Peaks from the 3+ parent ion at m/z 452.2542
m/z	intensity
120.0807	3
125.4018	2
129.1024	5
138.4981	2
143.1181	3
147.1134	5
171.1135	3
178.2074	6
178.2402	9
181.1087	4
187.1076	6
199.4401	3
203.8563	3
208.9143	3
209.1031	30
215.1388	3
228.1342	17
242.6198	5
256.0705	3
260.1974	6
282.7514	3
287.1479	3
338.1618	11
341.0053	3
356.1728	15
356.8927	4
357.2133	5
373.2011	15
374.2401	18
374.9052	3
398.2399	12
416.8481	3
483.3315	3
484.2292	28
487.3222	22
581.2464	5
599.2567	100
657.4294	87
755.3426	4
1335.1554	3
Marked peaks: 147.1134: y(1) +K; 260.1974: y(2) +L; 374.2401: y(3) +N; 487.3222: y(4) +I; 657.4294: y(6) +GL; 209.1031: b(2) +HA; 356.1728: b(3) +F; 484.2292: b(4) +Q; 242.6198: b(4)++; 599.2567: b(5) +D; 755.3426: b(7) +VG; 129.1024: y(1)-H2O; 357.2133: y(3)-NH3; 338.1618: b(3)-H2O; 581.2464: b(5)-H2O; 181.1087: a(2); 143.1181: internal GL-CO; 171.1135: internal GL; 228.1342: internal IN; 398.2399: internal GLIN; 120.0807: immonium F
Suggested sequence: HAFQDVGLINLK (prob. 99%)
Elemental formula: C62H99N17O17
Calculated mass: 1353.7405 Da
Precursor mass error: +0.2 ppm
Protein's organism: Trichoplusia ni
Neutral mass: 1353.741 Da
Order not fixed by the main ion series: H1-A2

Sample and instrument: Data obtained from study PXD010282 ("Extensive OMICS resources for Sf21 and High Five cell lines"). Organisms in this study: Spodoptera frugiperda and Trichoplusia ni. Proteogenomic resource study building genome assemblies and gene predictions for the insect cell lines Sf21 (Spodoptera frugiperda) and High Five (Trichoplusia ni). Deep proteomes of each cell line were acquired to validate predicted genes; there is no experimental treatment. Proteolysis was carried out with trypsin. The software merged each recognised isotope cluster into one peak at charge 1.